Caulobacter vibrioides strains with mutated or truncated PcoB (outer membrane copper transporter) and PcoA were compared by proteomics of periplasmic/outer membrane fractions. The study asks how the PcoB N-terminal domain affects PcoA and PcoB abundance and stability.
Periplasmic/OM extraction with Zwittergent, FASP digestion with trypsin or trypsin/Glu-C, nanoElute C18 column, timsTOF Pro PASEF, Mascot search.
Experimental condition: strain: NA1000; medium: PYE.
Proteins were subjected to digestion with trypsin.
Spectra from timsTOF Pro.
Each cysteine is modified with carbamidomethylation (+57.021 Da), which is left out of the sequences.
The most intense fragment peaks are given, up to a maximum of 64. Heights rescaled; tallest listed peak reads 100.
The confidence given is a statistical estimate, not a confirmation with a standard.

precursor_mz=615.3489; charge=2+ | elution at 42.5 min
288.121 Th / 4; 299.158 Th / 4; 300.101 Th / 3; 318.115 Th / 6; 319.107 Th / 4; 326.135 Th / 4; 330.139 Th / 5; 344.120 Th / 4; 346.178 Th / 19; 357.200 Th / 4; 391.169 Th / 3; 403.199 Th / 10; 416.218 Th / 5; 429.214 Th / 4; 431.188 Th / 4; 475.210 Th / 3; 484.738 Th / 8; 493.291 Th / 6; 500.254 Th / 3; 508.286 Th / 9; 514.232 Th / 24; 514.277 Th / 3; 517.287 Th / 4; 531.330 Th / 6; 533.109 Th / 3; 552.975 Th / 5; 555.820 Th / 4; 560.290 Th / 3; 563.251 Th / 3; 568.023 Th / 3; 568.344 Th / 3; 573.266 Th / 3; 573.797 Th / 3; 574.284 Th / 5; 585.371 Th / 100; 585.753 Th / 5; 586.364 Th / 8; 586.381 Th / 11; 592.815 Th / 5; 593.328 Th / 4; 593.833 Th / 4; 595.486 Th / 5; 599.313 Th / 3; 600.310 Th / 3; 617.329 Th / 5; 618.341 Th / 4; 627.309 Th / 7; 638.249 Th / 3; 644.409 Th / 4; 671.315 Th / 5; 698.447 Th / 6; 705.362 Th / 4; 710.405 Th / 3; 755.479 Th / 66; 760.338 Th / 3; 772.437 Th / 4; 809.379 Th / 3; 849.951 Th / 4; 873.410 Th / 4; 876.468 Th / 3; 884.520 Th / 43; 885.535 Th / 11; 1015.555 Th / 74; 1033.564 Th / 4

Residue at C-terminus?
Arginine, i.e. R.

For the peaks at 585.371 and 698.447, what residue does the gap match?
Delta = 113.076; match: leucine or isoleucine (L/I) (residue mass 113.084).

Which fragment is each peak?
b3 (346.178), y9++ (508.286), b5-H2O (514.232), y10-H2O++ (555.820), y5-NH3 (568.344), y5 (585.371), b6-H2O (627.309), y6 (698.447), y7 (755.479), y8 (884.520), y9 (1015.555)

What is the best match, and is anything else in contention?
TIMEGLPVTIR
Match confidence: 0.99